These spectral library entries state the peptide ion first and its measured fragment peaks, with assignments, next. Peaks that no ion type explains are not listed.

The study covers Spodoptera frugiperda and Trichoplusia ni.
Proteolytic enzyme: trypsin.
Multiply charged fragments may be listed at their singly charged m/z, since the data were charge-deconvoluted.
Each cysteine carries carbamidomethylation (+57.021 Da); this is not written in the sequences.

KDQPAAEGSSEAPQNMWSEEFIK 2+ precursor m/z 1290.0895
240.135 | 0.06 <internal-PAA>
244.094 | 0.04 <internal-DQ>
244.129 | 0.04 <b(2)>
354.177 | 0.04 <b(3)-H2O>
369.177 | 0.06 <internal-PAAE>
372.189 | 0.14 <b(3)>
407.265 | 0.06 <y(3)>
536.313 | 0.06 <y(4)>
540.280 | 0.04 <b(5)>
593.296 | 0.04 <b(6)-H2O>
740.357 | 0.07 <b(7)>
752.383 | 0.21 <y(6)>
938.466 | 0.13 <y(7)>
1069.493 | 0.05 <y(8)>
1159.542 | 0.04 <y(21)-H2O^2>
1171.532 | 0.32 <b(12)>
1183.532 | 0.11 <y(9)>
1408.662 | 0.63 <y(11)>
1479.695 | 0.29 <y(12)>
1839.818 | 0.18 <y(16)>
2579.178 | 1.00 <precursor>
Certainty: 0.99

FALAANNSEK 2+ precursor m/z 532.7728
120.081 | 0.53 <imm F>
129.103 | 0.56 <y(1)-H2O>
147.113 | 0.02 <y(1)>
157.133 | 0.09 <internal-AL-CO>
185.129 | 0.10 <internal-AL>
189.087 | 0.09 <internal-SE-CO>
191.118 | 0.44 <a(2)>
199.071 | 0.02 <internal-SE-H2O>
217.082 | 0.12 <internal-SE>
219.113 | 0.52 <b(2)>
256.165 | 0.03 <internal-ALA>
276.155 | 0.02 <y(2)>
332.197 | 0.13 <b(3)>
345.177 | 0.02 <y(3)-H2O>
363.188 | 0.06 <y(3)>
403.234 | 0.02 <b(4)>
423.721 | 0.04 <y(8)^2>
460.208 | 0.02 <y(4)-NH3>
477.231 | 0.07 <y(4)>
574.247 | 0.03 <y(5)-NH3>
591.273 | 0.17 <y(5)>
645.284 | 0.03 <y(6)-NH3>
662.311 | 0.62 <y(6)>
715.335 | 0.02 <y(7)-H2O>
716.328 | 0.05 <y(7)-NH3>
733.349 | 1.00 <y(7)>
828.421 | 0.02 <y(8)-H2O>
829.405 | 0.06 <y(8)-NH3>
846.433 | 0.83 <y(8)>
917.473 | 0.25 <y(9)>
Certainty: 0.99

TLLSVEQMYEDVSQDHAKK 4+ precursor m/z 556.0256
129.103 | 0.08 <y(1)-H2O>
136.076 | 0.56 <imm Y>
147.113 | 0.16 <y(1)>
159.114 | 0.07 <internal-SV-CO>
187.108 | 0.10 <internal-SV>
187.144 | 1.00 <a(2)>
201.125 | 0.08 <internal-LS>
215.139 | 0.48 <b(2)>
216.099 | 0.07 <internal-SQ>
242.152 | 0.06 <y(4)^2>
265.120 | 0.29 <internal-YE-CO>
275.209 | 0.08 <y(2)>
293.113 | 0.11 <internal-YE>
315.168 | 0.18 <internal-VSQ>
328.226 | 0.05 <b(3)>
346.247 | 0.05 <y(3)>
357.179 | 0.06 <internal-VEQ>
397.245 | 0.10 <b(4)-H2O>
407.216 | 0.06 <y(7)^2>
408.142 | 0.18 <internal-YED>
456.755 | 0.08 <y(8)^2>
483.307 | 0.20 <y(4)>
496.318 | 0.18 <b(5)-H2O>
598.332 | 0.06 <y(5)>
625.359 | 0.06 <b(6)-H2O>
717.324 | 0.08 <y(12)-NH3^2>
725.841 | 0.20 <y(12)^2>
781.356 | 0.10 <y(13)-NH3^2>
795.403 | 0.06 <y(7)-H2O>
813.422 | 0.83 <y(7)>
845.873 | 0.06 <y(14)-NH3^2>
912.489 | 0.16 <y(8)>
947.439 | 0.10 <y(16)^2>
1027.515 | 0.43 <y(9)>
1138.562 | 0.28 <y(10)-H2O>
1156.560 | 0.91 <y(10)>
1319.623 | 0.93 <y(11)>
Certainty: 0.99

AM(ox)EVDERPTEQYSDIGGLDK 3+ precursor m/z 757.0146
129.102 | 0.06 <y(1)-H2O>
130.086 | 0.04 <y(1)-NH3>
136.076 | 0.06 <imm Y>
147.113 | 0.06 <y(1)>
155.082 | 0.14 <b(2)-CH4SO>
219.080 | 0.15 <b(2)>
244.130 | 0.02 <y(2)-H2O>
262.140 | 0.17 <y(2)>
277.086 | 0.04 <internal-M(ox)E>
284.124 | 0.08 <b(3)-CH4SO>
343.163 | 0.04 <internal-DIGG>
348.122 | 0.13 <b(3)>
375.227 | 0.05 <y(3)>
432.246 | 0.09 <y(4)>
489.268 | 0.22 <y(5)>
602.351 | 0.23 <y(6)>
717.384 | 0.06 <y(7)>
804.411 | 0.19 <y(8)>
845.411 | 0.03 <y(15)-H2O^2>
845.898 | 0.04 <y(15)-NH3^2>
967.476 | 0.15 <y(9)>
1095.538 | 0.02 <y(10)>
1302.562 | 0.02 <b(11)>
1422.677 | 0.08 <y(13)>
1603.697 | 0.07 <b(14)-CH4SO>
1707.818 | 0.52 <y(15)>
1804.822 | 0.03 <y(16)-H2O>
1822.843 | 0.53 <y(16)>
1921.919 | 0.41 <y(17)>
2032.956 | 0.23 <y(18)-H2O>
2050.957 | 1.00 <y(18)>
Certainty: 0.99

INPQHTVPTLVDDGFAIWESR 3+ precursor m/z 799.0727
120.081 | 0.05 <imm F>
181.097 | 0.04 <internal-PT-H2O>
199.107 | 0.05 <internal-PT>
228.136 | 0.07 <b(2)>
262.152 | 0.14 <y(2)>
294.183 | 0.05 <internal-PTL-H2O>
312.191 | 0.05 <internal-PTL>
464.223 | 0.05 <internal-PQHT>
526.287 | 0.05 <internal-PTLVD>
563.295 | 0.15 <internal-PQHTV>
577.272 | 0.31 <y(4)>
590.304 | 0.05 <b(5)>
690.357 | 0.41 <y(5)>
743.386 | 0.07 <y(6)-H2O>
761.397 | 0.49 <y(6)>
772.415 | 0.13 <b(7)-H2O>
773.404 | 0.06 <b(7)-NH3>
790.425 | 0.38 <b(7)>
908.463 | 0.19 <y(7)>
965.483 | 0.51 <y(8)>
970.523 | 0.13 <b(9)-H2O>
971.503 | 0.13 <b(9)-NH3>
988.523 | 0.13 <b(9)>
1080.507 | 0.53 <y(9)>
1101.599 | 0.20 <b(10)>
1177.532 | 0.05 <y(10)-H2O>
1195.532 | 1.00 <y(10)>
1294.614 | 0.14 <y(11)>
Certainty: 0.99